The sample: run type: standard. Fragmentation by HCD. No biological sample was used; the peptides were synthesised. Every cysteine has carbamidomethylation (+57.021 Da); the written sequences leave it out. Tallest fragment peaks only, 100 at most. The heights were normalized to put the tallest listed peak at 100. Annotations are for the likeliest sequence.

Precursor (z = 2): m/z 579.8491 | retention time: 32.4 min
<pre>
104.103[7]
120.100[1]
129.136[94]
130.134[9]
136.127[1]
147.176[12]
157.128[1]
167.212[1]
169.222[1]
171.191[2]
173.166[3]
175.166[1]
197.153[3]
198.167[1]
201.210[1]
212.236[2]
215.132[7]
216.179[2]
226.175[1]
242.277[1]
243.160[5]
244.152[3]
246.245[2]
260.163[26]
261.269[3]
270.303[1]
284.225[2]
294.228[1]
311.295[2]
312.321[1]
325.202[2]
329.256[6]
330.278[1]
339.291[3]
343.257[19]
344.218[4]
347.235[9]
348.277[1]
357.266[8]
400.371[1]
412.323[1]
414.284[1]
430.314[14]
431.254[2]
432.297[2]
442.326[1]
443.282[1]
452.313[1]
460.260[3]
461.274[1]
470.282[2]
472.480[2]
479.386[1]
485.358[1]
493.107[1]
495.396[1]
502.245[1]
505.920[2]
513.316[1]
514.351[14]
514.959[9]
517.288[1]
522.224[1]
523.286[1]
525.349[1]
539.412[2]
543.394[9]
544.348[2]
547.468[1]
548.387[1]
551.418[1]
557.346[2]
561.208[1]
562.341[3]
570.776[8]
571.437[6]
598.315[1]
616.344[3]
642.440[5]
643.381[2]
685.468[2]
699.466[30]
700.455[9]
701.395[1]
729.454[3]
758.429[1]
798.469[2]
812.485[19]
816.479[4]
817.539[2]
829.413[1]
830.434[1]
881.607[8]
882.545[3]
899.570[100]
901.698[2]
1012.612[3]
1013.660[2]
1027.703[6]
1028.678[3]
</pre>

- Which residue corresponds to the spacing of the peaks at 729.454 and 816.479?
  The difference is 87.025, which corresponds to serine (S), residue mass 87.032.

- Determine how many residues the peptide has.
  It has 11 residues.

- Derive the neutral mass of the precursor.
  Applying (m/z − 1.00728) × 2 yields 1157.684 Da.

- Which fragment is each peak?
  460.260 [b4] | 517.288 [b5] | 525.349 [y5-H2O] | 729.454 [b7] | 798.469 [b8-H2O] | 816.479 [b8] | 882.545 [y9-NH3] | 899.570 [y9] | 1012.612 [b10]

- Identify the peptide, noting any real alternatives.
  MKSLGVLSPVK
Certainty: fairly high, 95%